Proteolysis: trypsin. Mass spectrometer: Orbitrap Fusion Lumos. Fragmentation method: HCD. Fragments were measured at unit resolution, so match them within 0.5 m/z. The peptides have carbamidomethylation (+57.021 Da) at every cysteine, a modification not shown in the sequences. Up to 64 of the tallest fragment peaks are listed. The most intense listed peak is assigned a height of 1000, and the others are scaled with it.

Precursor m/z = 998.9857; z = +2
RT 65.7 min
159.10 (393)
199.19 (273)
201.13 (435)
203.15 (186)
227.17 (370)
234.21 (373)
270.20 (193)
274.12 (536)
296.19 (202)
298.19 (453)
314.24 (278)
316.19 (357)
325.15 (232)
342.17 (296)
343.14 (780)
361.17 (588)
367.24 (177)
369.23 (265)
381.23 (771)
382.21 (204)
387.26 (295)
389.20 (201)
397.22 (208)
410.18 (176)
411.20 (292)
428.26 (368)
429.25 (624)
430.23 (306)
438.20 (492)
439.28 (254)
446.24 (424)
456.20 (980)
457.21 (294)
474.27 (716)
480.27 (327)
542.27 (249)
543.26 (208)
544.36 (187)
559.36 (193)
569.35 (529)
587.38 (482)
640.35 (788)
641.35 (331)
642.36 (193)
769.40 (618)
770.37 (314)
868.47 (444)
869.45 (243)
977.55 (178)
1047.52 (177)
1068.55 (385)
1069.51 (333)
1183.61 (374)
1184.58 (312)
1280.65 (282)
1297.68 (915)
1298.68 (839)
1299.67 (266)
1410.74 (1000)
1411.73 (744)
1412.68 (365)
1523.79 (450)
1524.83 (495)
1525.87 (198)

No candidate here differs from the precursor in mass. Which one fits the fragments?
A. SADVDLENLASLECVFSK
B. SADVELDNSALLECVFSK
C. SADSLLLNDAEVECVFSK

SADSLLLNDAEVECVFSK, candidate C. A count of matched b and y ions gives 7 for A, 7 for B and 16 for C.

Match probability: 99%
Assignments: y12+ (1410.74), b5-H2O+ (456.20), y11+ (1297.68), y11+ isotope (1298.68), y5+ (640.35), b4-H2O+ (343.14), y3+ (381.23), y12+ isotope (1411.73), b5+ (474.27), y6+ (769.40), b4+ (361.17), b3+ (274.12), b6-H2O+ (569.35), y13+ isotope (1524.83), b6+ (587.38), y13+ (1523.79), y7+ (868.47), a5+ (446.24), b2+ (159.10), y9+ (1068.55), y10+ (1183.61), y2+ (234.21), y5+ isotope (641.35), y4+ (480.27), y6+ isotope (770.37), y10+ isotope (1184.58), b5-H2O+ isotope (457.21), y11-NH3+ (1280.65), y7+ isotope (869.45), y3+ isotope (382.21), a6+ (559.36)